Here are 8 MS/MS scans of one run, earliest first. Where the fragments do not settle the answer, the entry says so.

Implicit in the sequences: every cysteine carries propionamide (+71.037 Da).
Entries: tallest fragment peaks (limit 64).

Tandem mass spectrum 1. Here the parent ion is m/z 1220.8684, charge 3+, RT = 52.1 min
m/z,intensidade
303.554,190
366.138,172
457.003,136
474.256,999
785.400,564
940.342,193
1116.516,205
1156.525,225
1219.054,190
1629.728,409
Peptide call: DTEGENSQSFQGGEQGHQLPSESLSEDPVDPETK isolated at M+2 (doubtful); or DTEGENSQSFQGGEQ[+0.9840]GHQLPSESLSEDPVDPETK isolated at M+1 (doubtful); or DTEGENSQSFQGGEQGHQ[+0.9840]LPSESLSEDPVDPETK isolated at M+1 (doubtful)
A deamidated peptide is hard to tell from a heavier isotope of the unmodified one.
Annotated peaks under the best match:
ion	m/z
y4	474.256
y7	785.400
y10	1116.516
y15	1629.728

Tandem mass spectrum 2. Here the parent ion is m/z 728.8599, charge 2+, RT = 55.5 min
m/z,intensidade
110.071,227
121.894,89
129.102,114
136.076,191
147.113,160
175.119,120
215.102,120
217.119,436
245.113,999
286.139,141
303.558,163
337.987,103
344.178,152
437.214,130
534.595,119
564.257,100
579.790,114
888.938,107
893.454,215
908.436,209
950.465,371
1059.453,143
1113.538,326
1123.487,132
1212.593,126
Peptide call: TE[+14.0157]VYGPMQNYLK (tentative)
Annotated peaks:
ion	m/z
y1-H2O	129.102
imm(Y)	136.076
y1	147.113
a2	217.119
b2	245.113
b3	344.178
b5	564.257
y7	893.454
y8	950.465
y9	1113.538
y10	1212.593

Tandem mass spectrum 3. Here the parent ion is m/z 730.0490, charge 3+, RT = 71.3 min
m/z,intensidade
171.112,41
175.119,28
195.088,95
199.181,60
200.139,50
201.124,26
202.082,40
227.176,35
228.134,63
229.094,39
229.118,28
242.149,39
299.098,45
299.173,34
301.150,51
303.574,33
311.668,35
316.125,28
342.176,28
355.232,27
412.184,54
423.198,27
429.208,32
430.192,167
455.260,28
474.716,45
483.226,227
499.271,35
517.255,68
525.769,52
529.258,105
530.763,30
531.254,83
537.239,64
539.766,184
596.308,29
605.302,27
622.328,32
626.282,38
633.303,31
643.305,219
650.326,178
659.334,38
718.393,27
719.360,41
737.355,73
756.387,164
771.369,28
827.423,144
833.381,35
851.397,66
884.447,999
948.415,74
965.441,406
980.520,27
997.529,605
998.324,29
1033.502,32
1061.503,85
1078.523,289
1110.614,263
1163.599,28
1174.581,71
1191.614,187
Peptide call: GHLDNISNNLLIGAINVEN[-17.0265]GK (leaning)
Annotated peaks:
ion	m/z
int. IG	171.112
b2	195.088
int. LL-CO	199.181
int. NI-CO	200.139
int. IS	201.124
int. SN	202.082
int. LL	227.176
int. NI	228.134
int. NN	229.094
int. LD	229.118
int. IGA	242.149
int. AIN	299.173
y3	301.150
int. SNN	316.125
int. NNL	342.176
int. LIGA	355.232
y4-H2O	412.184
b4	423.198
int. NISN	429.208
y4	430.192
int. NNLL	455.260
b9-NH3++	474.716
b9++	483.226
y10++	499.271
y5	529.258
b10-H2O++	530.763
b10-NH3++	531.254
b5	537.239
b10++	539.766
b11++	596.308
a6	622.328
y6-NH3	626.282
b6-NH3	633.303
y6	643.305
b6	650.326
b7	737.355
y7	756.387
y8	827.423
b8-H2O	833.381
b8	851.397
y9	884.447
b9-NH3	948.415
b9	965.441
y10	997.529
b10-NH3	1061.503
b10	1078.523
y11	1110.614
b11-NH3	1174.581
b11	1191.614

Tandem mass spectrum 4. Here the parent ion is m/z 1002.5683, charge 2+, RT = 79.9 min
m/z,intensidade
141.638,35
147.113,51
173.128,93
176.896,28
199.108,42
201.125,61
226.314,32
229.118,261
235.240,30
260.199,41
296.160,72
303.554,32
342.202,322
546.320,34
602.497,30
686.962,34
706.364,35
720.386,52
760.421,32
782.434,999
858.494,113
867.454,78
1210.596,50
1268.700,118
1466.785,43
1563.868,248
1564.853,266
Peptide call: VELVPPTPAEIPTAIQ[+0.9840]SLK (leaning)
Annotated peaks:
ion	m/z
y1	147.113
int. PT	199.108
a2	201.125
b2	229.118
y2	260.199
int. PPT	296.160
b3	342.202
y15++	782.434
y8	858.494
y12	1268.700
y15	1563.868

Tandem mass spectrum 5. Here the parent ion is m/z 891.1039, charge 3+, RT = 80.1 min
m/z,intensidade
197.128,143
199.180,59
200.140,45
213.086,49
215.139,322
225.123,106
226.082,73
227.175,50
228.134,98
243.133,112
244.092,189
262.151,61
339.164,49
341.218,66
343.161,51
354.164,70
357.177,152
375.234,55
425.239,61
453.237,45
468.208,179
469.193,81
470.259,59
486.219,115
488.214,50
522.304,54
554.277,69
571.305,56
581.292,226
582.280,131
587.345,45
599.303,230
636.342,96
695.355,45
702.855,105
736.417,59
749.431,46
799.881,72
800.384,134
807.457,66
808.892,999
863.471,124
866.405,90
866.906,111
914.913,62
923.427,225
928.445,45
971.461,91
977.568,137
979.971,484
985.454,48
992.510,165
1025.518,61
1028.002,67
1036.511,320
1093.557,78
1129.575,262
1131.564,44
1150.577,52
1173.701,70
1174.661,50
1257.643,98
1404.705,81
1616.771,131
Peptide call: EIENLILNDPDFQHENLNFLSR isolated at M+1 (fairly confident)
Annotated peaks:
ion	m/z
int. LI-CO	199.180
int. NL-CO	200.140
int. DP	213.086
a2	215.139
b2-H2O	225.123
int. EN-H2O	226.082
int. LI	227.175
int. NL	228.134
b2	243.133
int. EN	244.092
y2	262.151
int. IEN-H2O	339.164
int. NLI	341.218
int. LND	343.161
b3-H2O	354.164
int. IEN	357.177
y3	375.234
b4-H2O	468.208
b4-NH3	469.193
int. IENL	470.259
b4	486.219
int. PDFQ	488.214
y4	522.304
a5	571.305
b5-H2O	581.292
b5-NH3	582.280
b5	599.303
y5	636.342
b6-NH3	695.355
y11++	702.855
y6	749.431
y13-H2O++	799.881
y13-NH3++	800.384
b7-H2O	807.457
y13++	808.892
y7	863.471
y14++	866.405
y14++ isotope	866.906
y15-NH3++	914.913
y15++	923.427
y16-NH3++	971.461
y16++	979.971
y8	992.510
y17-NH3++	1028.002
y17++	1036.511
y9	1129.575
y10	1257.643
y11	1404.705
y13	1616.771

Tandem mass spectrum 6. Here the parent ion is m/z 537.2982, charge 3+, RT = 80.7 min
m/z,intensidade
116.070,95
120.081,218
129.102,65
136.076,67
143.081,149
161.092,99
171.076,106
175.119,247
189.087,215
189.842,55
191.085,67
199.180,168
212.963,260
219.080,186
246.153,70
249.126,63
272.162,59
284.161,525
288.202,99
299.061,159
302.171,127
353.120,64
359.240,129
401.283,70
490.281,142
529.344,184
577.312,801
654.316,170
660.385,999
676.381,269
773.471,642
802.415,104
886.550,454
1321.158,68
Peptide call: FTLGLSGGSLVSMLAR isolated at M+1 (fairly confident)
Annotated peaks:
ion	m/z
imm(F)	120.081
y1	175.119
y2	246.153
b2	249.126
int. TLG	272.162
y3	359.240
y4	490.281
y5	577.312
y6	676.381
b9-H2O	802.415

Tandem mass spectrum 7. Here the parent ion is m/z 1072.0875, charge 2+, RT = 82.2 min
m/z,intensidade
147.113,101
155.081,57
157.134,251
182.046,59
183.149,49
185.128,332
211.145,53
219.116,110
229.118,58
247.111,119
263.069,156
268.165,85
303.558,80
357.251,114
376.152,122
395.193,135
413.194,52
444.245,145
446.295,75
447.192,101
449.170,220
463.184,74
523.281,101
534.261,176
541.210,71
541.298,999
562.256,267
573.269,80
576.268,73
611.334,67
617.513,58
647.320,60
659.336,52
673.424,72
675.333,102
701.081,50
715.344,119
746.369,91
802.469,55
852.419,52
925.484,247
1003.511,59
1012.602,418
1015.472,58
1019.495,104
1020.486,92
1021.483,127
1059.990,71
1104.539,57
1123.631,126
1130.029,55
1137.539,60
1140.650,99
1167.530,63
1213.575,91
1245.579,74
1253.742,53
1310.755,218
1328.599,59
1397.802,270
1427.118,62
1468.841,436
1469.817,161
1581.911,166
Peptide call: M[+15.9949]VSDLIASGIQPLQ[+0.9840]NLSVLK (fairly confident); or M[+15.9949]VSDLIASGIQPLQN[+0.9840]LSVLK (doubtful)
Same sequence; the site is what is uncertain.
Annotated peaks under the best match:
ion	m/z
y1	147.113
a2	219.116
b2	247.111
y4	446.295
b4	449.170
a5	534.261
b5	562.256
y6	673.424
b6	675.333
b7	746.369
y7	802.469
b10	1003.511
y9	1012.602
y10-NH3	1123.631
y10	1140.650
y11	1253.742
y12	1310.755
y13	1397.802
y14	1468.841
y15	1581.911

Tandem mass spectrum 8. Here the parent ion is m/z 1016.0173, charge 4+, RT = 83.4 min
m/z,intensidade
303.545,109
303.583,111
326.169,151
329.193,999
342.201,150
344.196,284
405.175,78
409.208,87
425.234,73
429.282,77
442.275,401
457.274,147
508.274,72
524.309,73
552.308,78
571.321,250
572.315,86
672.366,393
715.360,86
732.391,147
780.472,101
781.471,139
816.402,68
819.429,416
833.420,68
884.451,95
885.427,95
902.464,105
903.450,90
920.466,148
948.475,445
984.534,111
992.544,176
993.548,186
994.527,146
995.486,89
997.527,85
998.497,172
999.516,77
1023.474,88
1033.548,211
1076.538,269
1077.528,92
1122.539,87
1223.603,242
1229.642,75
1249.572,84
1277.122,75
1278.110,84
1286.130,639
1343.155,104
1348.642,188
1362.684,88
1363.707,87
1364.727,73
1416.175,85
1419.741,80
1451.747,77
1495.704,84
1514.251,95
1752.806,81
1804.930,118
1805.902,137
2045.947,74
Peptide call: LEVLNYTSIPVFLPEVTVGAHQSDQVFQEFTELPGR isolated at M+1 (leaning)
Annotated peaks:
ion	m/z
int. PEV	326.169
y3	329.193
b3	342.201
int. PVF	344.196
int. FQE	405.175
y4	442.275
b5-NH3	552.308
y5	571.321
y6	672.366
b6-NH3	715.360
b6	732.391
b7-NH3	816.402
y7	819.429
b8-H2O	902.464
b8-NH3	903.450
b8	920.466
y8	948.475
y18++	1023.474
b9	1033.548
y9	1076.538
y10	1223.603
y23-H2O++	1277.122
y23++	1286.130
y27++	1514.251
y18	2045.947

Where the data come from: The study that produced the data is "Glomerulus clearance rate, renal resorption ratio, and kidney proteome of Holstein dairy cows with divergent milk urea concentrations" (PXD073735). The origin of the sample is Bos taurus. Experimental condition: strain: German Holstein; material: kidney cortex and medulla; medium: total mixed ration, 15% crude protein. Proteins were proteolysed with trypsin. Instrument | Q Exactive HF.